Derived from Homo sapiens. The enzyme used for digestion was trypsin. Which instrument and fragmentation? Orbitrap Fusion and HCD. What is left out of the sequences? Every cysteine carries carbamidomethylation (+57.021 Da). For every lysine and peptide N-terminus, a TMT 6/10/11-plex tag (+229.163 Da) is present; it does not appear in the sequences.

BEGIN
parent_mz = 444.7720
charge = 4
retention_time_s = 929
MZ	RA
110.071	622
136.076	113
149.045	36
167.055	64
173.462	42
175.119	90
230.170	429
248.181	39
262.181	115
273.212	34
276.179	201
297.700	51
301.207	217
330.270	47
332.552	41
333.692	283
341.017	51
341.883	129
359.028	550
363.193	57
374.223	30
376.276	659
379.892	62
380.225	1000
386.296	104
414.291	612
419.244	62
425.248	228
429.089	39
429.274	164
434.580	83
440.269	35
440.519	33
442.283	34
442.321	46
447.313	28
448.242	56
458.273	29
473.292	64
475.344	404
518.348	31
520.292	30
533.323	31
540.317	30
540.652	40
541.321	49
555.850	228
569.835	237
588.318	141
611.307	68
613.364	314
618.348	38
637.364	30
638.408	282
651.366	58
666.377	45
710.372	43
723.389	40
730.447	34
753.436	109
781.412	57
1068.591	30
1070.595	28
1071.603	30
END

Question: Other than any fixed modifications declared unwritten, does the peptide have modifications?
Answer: Nope.

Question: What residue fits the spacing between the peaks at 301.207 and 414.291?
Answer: Between the peaks lies a gap of 113.084, matching leucine or isoleucine (L/I), for which the residue mass is 113.084.

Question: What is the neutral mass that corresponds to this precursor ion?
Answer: M = (m/z − 1.00728) × 4 = 1775.059 Da.

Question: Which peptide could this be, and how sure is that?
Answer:
  AIHDKDYVK (0.99)

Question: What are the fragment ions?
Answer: y1 = 376.276 | y2 = 475.344 | y3 = 638.408 | y4 = 753.436 | y5 2+ = 555.850 | y6 2+ = 613.364 | b1 = 301.207 | b2 = 414.291 | b3 2+ = 276.179 | b4 = 666.377 | b4 2+ = 333.692 | b5 3+ = 341.883 | b6 2+ = 569.835 | b6 3+ = 380.225 | b7 2+ = 651.366 | b7 3+ = 434.580 | a1 = 273.212 | a2 = 386.296 | prec-H2O 4+ = 440.269 | prec-NH3 4+ = 440.519 | int DK = 473.292 | int DKD = 588.318 | imm(H) = 110.071 | imm(Y) = 136.076 | tag ion = 230.170

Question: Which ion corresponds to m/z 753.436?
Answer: Identity of m/z 753.436: y4 - the last 4 residues (DYVK), charge 1+.